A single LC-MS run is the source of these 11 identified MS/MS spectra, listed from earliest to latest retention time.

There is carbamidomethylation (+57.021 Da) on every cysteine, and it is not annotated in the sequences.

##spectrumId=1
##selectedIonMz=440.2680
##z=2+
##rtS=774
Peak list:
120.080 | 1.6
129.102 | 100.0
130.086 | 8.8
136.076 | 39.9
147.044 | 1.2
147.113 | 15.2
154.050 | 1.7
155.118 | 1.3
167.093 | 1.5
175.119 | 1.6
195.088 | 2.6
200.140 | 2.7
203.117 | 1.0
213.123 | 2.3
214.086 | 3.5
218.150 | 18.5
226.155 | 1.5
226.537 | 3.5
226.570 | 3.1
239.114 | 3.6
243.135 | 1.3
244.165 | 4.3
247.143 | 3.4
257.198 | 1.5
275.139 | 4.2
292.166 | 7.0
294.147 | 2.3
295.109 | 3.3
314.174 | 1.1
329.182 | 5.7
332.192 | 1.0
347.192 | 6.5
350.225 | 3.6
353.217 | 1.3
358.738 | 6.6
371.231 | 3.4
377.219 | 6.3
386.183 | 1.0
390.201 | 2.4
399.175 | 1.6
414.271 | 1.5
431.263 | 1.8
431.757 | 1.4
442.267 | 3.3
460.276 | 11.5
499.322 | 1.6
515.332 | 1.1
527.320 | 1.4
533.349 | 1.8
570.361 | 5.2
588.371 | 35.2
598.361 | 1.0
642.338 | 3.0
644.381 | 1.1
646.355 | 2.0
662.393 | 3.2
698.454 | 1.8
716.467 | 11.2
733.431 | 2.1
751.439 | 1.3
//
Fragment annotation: 147.113 = y1+, 218.150 = y2+, 347.192 = y3+, 460.276 = y4+, 588.371 = y5+, 716.467 = y6+, 358.738 = y6++, 292.166 = b2+, 533.349 = b4+, 662.393 = b5+, 733.431 = b6+, 129.102 = y1-H2O+, 130.086 = y1-NH3+, 200.140 = y2-H2O+, 329.182 = y3-H2O+, 442.267 = y4-H2O+, 570.361 = y5-H2O+, 698.454 = y6-H2O+, 350.225 = y6-NH3++, 275.139 = b2-NH3+, 515.332 = b4-H2O+, 644.381 = b5-H2O+, 431.263 = prec-H2O++, 431.757 = prec-NH3++, 243.135 = internal IE, 257.198 = internal KK, 314.174 = internal IEA, 353.217 = internal KIE-H2O, 371.231 = internal KIE, 499.322 = internal KKIE, 136.076 = immonium Y
Ranked matches:
1. YKKIEAK 99%
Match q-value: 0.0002

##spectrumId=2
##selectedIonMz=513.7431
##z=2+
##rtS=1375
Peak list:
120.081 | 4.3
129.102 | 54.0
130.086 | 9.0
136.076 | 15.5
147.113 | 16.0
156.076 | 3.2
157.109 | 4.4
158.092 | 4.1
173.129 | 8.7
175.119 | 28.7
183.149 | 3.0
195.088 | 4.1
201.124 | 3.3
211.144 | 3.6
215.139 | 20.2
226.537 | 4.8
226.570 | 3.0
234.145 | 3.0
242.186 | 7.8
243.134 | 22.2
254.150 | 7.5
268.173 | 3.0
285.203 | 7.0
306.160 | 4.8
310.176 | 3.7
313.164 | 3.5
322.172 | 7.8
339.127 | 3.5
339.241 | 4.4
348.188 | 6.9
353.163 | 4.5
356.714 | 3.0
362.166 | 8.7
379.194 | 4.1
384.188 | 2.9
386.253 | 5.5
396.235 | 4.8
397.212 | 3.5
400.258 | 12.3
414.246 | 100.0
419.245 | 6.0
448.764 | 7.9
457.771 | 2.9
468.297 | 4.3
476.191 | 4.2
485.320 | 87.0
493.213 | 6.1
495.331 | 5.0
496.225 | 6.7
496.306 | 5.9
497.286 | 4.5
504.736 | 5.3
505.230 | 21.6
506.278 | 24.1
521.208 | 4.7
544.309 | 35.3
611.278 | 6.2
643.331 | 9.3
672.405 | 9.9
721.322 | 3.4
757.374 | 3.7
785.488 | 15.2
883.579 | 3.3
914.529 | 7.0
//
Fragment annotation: 175.119 = y1+, 306.160 = y2+, 419.245 = y3+, 506.278 = y4+, 643.331 = y5+, 322.172 = y5++, 757.374 = y6+, 379.194 = y6++, 521.208 = b5+, 721.322 = b7+, 157.109 = y1-H2O+, 158.092 = y1-NH3+, 313.164 = y5-H2O++, 493.213 = a5+, 504.736 = prec-H2O++, 505.230 = prec-NH3++
Ranked matches:
1. (pyro)-QSANHSLMR 99%
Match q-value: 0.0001
Likely also present: IELKPVNSK (2+, m/z 514.31): 147.113 = y1+, 234.145 = y2+, 243.134 = b2+, 348.188 = y3+, 544.309 = y5+, 672.405 = y6+, 785.488 = y7+, 914.529 = y8+

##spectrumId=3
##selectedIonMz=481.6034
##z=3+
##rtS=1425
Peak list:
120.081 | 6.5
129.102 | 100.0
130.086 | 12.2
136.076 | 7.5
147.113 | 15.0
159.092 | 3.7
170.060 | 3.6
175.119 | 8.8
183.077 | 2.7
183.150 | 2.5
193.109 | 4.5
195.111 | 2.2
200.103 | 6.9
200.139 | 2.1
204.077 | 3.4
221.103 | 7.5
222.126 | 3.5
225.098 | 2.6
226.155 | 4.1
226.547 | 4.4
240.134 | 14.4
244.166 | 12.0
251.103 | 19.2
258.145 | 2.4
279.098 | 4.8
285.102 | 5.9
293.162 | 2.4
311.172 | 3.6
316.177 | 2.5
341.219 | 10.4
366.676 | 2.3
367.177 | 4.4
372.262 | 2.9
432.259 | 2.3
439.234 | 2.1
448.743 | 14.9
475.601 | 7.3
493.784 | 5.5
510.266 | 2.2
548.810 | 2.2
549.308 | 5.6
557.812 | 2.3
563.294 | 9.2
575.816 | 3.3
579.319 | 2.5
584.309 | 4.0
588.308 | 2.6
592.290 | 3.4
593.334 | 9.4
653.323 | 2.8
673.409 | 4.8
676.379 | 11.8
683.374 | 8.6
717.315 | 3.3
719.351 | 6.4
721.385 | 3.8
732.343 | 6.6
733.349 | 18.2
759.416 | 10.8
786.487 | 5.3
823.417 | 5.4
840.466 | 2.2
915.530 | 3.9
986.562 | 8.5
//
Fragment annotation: 147.113 = y1+, 673.409 = y5+, 786.487 = y6+, 915.530 = y7+, 986.562 = y8+, 493.784 = y8++, 557.812 = y9++, 593.334 = y10++, 258.145 = b2+, 129.102 = y1-H2O+, 130.086 = y1-NH3+, 548.810 = y9-H2O++, 549.308 = y9-NH3++, 240.134 = b2-H2O+, 311.172 = b3-H2O+, 439.234 = b4-H2O+, 510.266 = b5-H2O+, 575.816 = b10-NH3++, 475.601 = prec-H2O+++
Ranked matches:
1. EKAQAELQRLEK 99%
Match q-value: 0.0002

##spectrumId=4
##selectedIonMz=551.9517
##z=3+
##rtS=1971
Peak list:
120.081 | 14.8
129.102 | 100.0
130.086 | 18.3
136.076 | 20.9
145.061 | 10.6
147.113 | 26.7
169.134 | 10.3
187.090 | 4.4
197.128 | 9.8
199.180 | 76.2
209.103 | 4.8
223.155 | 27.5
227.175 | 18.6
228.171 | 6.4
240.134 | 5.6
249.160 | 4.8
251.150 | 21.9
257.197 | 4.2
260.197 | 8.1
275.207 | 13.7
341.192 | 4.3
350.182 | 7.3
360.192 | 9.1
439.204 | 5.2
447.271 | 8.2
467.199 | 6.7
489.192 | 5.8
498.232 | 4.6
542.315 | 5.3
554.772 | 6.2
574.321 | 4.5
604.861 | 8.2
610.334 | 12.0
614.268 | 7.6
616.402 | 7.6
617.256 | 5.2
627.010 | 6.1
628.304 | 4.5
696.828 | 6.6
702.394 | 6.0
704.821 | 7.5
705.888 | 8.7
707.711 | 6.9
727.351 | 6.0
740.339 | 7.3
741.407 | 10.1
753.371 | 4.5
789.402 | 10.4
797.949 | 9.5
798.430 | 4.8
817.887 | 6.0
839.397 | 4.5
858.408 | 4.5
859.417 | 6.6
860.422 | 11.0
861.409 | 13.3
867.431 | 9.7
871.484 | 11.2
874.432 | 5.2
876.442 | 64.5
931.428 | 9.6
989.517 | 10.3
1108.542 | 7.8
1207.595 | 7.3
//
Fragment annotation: 147.113 = y1+, 341.192 = y3+, 931.428 = y8+, 251.150 = b2+, 447.271 = b4+, 610.334 = b5+, 129.102 = y1-H2O+, 130.086 = y1-NH3+, 867.431 = y8-CH4SO+, 223.155 = a2+, 136.076 = immonium Y
Ranked matches:
1. HIPVYITENM(ox)VGHK 90%
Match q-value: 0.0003

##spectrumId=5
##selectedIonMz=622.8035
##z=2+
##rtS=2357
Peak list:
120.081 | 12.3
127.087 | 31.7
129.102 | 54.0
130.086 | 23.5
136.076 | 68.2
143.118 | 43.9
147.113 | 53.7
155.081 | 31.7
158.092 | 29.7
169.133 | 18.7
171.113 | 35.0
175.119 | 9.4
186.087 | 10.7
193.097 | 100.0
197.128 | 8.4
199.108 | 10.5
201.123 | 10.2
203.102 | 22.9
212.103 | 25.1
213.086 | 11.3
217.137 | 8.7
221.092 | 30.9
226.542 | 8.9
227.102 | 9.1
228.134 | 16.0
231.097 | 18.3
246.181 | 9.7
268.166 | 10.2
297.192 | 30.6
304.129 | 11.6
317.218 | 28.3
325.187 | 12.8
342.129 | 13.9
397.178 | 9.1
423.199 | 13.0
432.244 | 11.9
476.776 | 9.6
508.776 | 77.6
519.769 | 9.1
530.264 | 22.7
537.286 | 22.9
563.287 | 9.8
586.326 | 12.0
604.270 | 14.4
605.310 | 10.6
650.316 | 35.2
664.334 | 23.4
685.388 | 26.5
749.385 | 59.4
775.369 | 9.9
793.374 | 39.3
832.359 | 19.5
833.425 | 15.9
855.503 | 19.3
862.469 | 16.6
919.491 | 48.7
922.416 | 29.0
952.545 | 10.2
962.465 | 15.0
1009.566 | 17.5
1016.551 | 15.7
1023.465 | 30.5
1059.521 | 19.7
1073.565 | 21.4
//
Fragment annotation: 147.113 = y1+, 605.310 = y5+, 833.425 = y7+, 962.465 = y8+, 1059.521 = y9+, 530.264 = y9++, 186.087 = b2+, 129.102 = y1-H2O+, 130.086 = y1-NH3+, 158.092 = a2+
Ranked matches:
1. NAPEDIVEETK 90%
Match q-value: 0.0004
Likely also present: VAGPGLVM(ox)EQVK (2+, m/z 622.34): 171.113 = b2+, 228.134 = b3+, 246.181 = y2+, 325.187 = b4+, 650.316 = y5+, 749.385 = y6+, 862.469 = y7+, 919.491 = y8+, 1016.551 = y9+, 1073.565 = y10+

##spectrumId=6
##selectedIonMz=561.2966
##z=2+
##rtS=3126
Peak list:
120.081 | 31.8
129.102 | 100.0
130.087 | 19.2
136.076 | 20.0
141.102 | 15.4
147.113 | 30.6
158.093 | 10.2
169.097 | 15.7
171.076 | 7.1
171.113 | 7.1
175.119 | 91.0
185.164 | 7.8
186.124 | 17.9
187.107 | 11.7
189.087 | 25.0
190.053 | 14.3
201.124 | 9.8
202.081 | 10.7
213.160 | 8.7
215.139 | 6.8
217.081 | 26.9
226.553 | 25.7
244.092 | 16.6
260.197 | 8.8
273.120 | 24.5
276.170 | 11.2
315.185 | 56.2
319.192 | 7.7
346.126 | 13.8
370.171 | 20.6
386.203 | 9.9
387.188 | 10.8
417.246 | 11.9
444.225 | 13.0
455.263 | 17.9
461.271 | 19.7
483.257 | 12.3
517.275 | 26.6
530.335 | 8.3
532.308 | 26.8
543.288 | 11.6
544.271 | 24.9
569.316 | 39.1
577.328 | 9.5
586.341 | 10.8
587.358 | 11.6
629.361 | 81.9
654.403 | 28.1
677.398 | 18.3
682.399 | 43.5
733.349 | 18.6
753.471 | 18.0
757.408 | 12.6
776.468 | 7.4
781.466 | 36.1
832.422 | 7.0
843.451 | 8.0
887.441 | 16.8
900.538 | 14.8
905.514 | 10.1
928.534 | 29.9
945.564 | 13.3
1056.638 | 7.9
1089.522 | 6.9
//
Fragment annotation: 147.113 = y1+, 260.197 = y2+, 530.335 = y5+, 677.398 = y6+, 776.468 = y7+, 905.514 = y8+, 217.081 = b2+, 346.126 = b3+, 129.102 = y1-H2O+, 130.087 = y1-NH3+, 189.087 = a2+, 120.081 = immonium F
Ranked matches:
1. SEEVFAQALK 99%
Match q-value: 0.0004

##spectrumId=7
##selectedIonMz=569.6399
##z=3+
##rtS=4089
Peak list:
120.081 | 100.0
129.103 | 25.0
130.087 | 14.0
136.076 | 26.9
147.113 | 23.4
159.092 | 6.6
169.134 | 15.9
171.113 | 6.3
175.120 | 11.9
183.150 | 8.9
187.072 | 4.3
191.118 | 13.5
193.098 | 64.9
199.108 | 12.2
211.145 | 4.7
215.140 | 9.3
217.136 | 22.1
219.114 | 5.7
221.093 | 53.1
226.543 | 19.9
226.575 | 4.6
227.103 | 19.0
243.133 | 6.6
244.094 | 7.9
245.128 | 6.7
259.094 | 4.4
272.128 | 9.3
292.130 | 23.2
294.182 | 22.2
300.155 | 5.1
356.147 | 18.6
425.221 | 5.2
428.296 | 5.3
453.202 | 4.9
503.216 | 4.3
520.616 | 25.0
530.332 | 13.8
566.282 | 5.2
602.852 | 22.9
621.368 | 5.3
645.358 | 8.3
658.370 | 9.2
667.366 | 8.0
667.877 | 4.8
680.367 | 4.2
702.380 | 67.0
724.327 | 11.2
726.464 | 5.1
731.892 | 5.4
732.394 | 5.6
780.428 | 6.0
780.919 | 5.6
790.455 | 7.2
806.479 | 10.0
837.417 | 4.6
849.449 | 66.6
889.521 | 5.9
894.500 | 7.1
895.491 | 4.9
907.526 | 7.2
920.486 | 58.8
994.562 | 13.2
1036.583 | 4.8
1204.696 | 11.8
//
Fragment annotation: 147.113 = y1+, 294.182 = y2+, 621.368 = y5+, 806.479 = y7+, 907.526 = y8+, 994.562 = y9+, 1204.696 = y11+, 602.852 = y11++, 667.366 = y12++, 731.892 = y13++, 780.428 = y14++, 520.616 = y14+++, 245.128 = b2+, 503.216 = b4+, 129.103 = y1-H2O+, 130.087 = y1-NH3+, 889.521 = y8-H2O+, 658.370 = y12-H2O++, 217.136 = a2+, 356.147 = internal PEE, 453.202 = internal PEEP, 566.282 = internal PEEPL, 120.081 = immonium F, 732.394 = y13++ iso1
Ranked matches:
1. FPEEPLSTGKDVLFK 99%
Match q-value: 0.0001

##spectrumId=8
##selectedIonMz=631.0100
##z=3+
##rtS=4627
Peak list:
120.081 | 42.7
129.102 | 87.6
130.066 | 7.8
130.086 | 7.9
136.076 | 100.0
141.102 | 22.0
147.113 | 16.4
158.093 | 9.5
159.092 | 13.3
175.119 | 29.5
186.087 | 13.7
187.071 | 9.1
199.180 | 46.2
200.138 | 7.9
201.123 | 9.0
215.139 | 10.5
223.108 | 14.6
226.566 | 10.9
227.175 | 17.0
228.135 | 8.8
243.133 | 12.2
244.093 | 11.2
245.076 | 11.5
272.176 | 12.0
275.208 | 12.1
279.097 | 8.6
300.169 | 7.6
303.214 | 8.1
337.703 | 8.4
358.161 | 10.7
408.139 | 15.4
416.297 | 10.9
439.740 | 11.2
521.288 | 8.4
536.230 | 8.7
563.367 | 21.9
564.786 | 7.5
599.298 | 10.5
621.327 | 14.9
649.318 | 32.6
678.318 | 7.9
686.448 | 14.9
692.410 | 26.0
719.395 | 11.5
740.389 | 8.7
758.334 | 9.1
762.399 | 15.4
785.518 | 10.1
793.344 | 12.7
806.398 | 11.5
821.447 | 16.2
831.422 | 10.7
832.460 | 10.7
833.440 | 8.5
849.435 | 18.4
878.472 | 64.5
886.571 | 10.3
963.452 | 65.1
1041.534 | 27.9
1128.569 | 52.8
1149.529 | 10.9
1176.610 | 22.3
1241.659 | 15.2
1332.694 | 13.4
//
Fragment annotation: 147.113 = y1+, 275.208 = y2+, 719.395 = y6+, 1176.610 = y10+, 1332.694 = y12+, 740.389 = y13++, 227.175 = b2+, 129.102 = y1-H2O+, 130.086 = y1-NH3+, 1041.534 = b10-H2O+, 1241.659 = b12-H2O+, 199.180 = a2+, 358.161 = internal ELD, 120.081 = immonium F
Ranked matches:
1. LLNAFGVSEQLSELDKK 90%
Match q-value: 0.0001
Likely also present: KYDEIISYGEEFLKR (3+, m/z 630.66): 175.119 = y1+, 303.214 = y2+, 416.297 = y3+, 563.367 = y4+, 649.318 = b5+, 692.410 = y5+, 762.399 = b6+, 821.447 = y6+, 849.435 = b7+, 878.472 = y7+, 1128.569 = y9+

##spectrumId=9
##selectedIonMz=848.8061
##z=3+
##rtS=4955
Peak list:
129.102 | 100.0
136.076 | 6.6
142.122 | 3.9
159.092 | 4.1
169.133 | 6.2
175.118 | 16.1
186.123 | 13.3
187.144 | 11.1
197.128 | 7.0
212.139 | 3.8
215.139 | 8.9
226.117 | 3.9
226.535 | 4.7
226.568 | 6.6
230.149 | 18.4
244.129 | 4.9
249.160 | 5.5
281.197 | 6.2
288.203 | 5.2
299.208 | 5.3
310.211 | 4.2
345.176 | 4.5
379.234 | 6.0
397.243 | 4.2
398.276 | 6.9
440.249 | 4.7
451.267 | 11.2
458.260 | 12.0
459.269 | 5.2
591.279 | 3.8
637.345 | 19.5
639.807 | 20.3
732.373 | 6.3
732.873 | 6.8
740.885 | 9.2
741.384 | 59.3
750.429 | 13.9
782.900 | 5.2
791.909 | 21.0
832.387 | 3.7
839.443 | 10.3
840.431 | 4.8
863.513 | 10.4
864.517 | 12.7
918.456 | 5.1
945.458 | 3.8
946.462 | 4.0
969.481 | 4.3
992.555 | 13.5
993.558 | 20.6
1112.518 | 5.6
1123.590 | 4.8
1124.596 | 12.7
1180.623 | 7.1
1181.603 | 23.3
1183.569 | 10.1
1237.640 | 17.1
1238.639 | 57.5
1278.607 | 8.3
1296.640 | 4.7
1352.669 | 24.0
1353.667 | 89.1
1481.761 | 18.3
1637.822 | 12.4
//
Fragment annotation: 1112.518 = y9+, 1183.569 = y10+, 1296.640 = y11+, 1637.822 = y14+, 186.123 = b2+, 299.208 = b3+, 398.276 = b4+, 129.102 = y1-H2O+, 281.197 = b3-H2O+, 136.076 = immonium Y
Ranked matches:
1. GKIVPVISLPMLLANESNTEYKK 90%
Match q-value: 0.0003

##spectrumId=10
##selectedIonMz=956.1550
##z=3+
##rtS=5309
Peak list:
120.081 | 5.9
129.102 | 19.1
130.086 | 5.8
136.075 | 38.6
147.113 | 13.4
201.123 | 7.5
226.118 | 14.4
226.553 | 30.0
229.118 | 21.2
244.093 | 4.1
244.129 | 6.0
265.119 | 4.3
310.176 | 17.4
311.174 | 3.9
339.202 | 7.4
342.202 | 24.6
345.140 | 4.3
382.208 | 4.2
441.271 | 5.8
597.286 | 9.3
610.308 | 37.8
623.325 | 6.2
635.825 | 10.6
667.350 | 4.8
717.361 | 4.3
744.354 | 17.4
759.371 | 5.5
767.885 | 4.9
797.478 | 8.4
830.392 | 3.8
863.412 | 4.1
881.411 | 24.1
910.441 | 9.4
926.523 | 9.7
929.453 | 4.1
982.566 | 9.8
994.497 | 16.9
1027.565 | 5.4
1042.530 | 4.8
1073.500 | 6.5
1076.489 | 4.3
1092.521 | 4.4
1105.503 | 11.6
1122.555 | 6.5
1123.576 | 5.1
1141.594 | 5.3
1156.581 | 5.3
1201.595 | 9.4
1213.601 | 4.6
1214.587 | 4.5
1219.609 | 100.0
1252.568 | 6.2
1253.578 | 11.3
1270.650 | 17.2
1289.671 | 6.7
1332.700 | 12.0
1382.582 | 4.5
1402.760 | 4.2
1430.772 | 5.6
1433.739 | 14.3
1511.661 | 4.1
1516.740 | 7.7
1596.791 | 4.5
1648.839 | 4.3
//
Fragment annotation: 147.113 = y1+, 310.176 = y2+, 597.286 = y5+, 744.354 = y6+, 881.411 = y7+, 994.497 = y8+, 1122.555 = y9+, 1219.609 = y10+, 610.308 = y10++, 1332.700 = y11+, 1596.791 = y13+, 1213.601 = y20++, 229.118 = b2+, 342.202 = b3+, 441.271 = b4+, 797.478 = b7+, 926.523 = b8+, 1027.565 = b9+, 1270.650 = b11+, 635.825 = b11++, 717.361 = b12++, 767.885 = b13++, 129.102 = y1-H2O+, 130.086 = y1-NH3+, 1201.595 = y10-H2O+, 1516.740 = b13-H2O+, 759.371 = b13-NH3++, 201.123 = a2+, 226.118 = internal PQ, 244.093 = internal NE, 244.129 = internal DK, 265.119 = internal YT, 339.202 = internal LPQ, 345.140 = internal ETN, 623.325 = internal PQLHF, 120.081 = immonium F, 136.075 = immonium Y
Ranked matches:
1. LDLVDKLETNEYTLPQLHFGTEYK 99%
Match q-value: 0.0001

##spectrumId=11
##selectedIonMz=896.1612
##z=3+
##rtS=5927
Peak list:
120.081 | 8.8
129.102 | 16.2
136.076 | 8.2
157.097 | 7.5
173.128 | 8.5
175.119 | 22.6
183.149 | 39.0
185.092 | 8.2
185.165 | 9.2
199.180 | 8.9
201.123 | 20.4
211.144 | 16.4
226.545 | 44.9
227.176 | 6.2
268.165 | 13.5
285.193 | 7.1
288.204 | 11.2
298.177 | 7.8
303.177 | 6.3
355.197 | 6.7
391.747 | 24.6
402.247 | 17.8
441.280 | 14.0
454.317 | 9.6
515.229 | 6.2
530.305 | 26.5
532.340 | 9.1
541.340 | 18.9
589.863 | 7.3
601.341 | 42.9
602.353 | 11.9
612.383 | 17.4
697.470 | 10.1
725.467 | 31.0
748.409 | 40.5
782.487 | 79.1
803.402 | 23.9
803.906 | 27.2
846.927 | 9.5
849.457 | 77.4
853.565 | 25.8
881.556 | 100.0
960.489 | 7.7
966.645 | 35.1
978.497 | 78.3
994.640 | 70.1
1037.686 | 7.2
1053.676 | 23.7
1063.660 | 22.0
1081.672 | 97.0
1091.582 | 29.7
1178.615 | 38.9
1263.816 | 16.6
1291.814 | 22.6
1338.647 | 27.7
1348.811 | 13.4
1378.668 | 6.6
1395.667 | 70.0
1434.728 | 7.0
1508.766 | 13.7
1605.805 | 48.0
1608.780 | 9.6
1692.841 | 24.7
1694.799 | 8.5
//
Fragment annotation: 175.119 = y1+, 288.204 = y2+, 402.247 = y3+, 530.305 = y4+, 601.341 = y5+, 748.409 = y6+, 849.457 = y7+, 978.497 = y8+, 1091.582 = y9+, 1178.615 = y10+, 1338.647 = y11+, 1395.667 = y12+, 1605.805 = y14+, 803.402 = y14++, 1692.841 = y15+, 846.927 = y15++, 454.317 = b4+, 612.383 = b6+, 725.467 = b7+, 782.487 = b8+, 391.747 = b8++, 881.556 = b9+, 441.280 = b9++, 994.640 = b10+, 1081.672 = b11+, 541.340 = b11++, 589.863 = b12++, 1291.814 = b13+, 960.489 = y8-H2O+, 120.081 = b2-NH3++, 1063.660 = b11-H2O+, 532.340 = b11-H2O++, 697.470 = a7+, 853.565 = a9+, 966.645 = a10+, 1053.676 = a11+, 1263.816 = a13+, 129.102 = internal GV-CO, 157.097 = internal GV, 173.128 = internal VT-CO, 183.149 = internal PI-CO, 185.092 = internal SP, 201.123 = internal VT, 211.144 = internal PI, 268.165 = internal PIG, 298.177 = internal ISP, 355.197 = internal SPIG, 515.229 = internal PIGCS, 803.906 = y14++ iso1
Ranked matches:
1. RVVVTGIGVISPIGCSLETFAQNLR 99%
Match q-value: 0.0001

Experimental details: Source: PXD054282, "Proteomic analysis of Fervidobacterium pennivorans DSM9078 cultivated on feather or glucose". Species: Fervidobacterium pennivorans DSM 9078. The protease here was trypsin. Instrument = Orbitrap Exploris 480.